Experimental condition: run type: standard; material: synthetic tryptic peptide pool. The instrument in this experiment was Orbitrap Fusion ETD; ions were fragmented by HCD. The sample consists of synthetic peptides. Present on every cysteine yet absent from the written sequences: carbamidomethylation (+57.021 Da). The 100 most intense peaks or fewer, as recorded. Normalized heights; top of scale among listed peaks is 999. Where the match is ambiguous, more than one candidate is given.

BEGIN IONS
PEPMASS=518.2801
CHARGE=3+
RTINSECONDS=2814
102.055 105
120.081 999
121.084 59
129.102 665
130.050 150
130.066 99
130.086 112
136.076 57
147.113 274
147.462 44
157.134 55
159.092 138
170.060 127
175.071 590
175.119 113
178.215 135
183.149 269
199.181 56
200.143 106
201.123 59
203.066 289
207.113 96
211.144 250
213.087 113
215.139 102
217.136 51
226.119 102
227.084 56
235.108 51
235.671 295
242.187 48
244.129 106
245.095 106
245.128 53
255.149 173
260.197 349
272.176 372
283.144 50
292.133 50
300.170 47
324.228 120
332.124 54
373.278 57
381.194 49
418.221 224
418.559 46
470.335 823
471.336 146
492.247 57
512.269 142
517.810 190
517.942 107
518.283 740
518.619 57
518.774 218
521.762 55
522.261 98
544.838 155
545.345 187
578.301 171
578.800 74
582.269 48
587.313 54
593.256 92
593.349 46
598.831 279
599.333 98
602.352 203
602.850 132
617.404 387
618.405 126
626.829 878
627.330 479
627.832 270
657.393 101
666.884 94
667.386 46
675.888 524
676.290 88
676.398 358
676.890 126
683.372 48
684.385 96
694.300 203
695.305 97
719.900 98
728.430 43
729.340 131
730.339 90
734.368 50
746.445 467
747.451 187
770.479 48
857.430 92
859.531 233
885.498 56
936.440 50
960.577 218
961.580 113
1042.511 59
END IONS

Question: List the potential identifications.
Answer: DSFDKTIEFPILK
Match probability: 99%
Other candidates: none

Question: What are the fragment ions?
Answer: 102.055 = imm(E), 120.081 = imm(F), 121.084 = imm(F) M+1, 129.102 = y1-H2O+, 130.086 = y1-NH3+, 147.113 = y1+, 175.071 = a2+, 183.149 = int(PI-CO), 203.066 = b2+, 207.113 = int(SF-CO), 211.144 = int(PI), 215.139 = int(TI), 217.136 = int(FP-CO), 235.108 = int(SF), 235.671 = y4++, 242.187 = y2-H2O+, 244.129 = int(DK), 245.128 = int(FP), 260.197 = y2+, 324.228 = int(PIL), 332.124 = b3-H2O+, 373.278 = y3+, 470.335 = y4+, 471.336 = y4+ M+1, 492.247 = int(FDKT), 518.283 = prec+++, 518.619 = prec+++ M+1, 544.838 = y9++, 545.345 = y9++ M+1, 582.269 = b10-NH3++, 593.256 = b5+, 593.349 = y10-H2O++, 602.352 = y10++, 602.850 = y10++ M+1, 617.404 = y5+, 618.405 = y5+ M+1, 666.884 = y11-H2O++, 667.386 = y11-H2O++ M+1, 675.888 = y11++, 676.290 = b6-H2O+, 676.398 = y11++ M+1, 676.890 = y11++ M+2, 694.300 = b6+, 695.305 = b6+ M+1, 728.430 = y6-H2O+, 746.445 = y6+, 747.451 = y6+ M+1, 859.531 = y7+, 936.440 = b8+, 960.577 = y8+, 961.580 = y8+ M+1

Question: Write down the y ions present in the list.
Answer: y1, y2, y3, y4, y5, y6, y7, y8, y9, y10 and y11.

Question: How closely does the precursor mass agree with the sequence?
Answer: Calculated m/z 518.2801 implies an error of 0.0 ppm.

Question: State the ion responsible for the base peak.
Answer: The peak at m/z 120.081 belongs to imm(F), i.e. the immonium ion of phenylalanine.

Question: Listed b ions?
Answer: b2, b5, b6 and b8.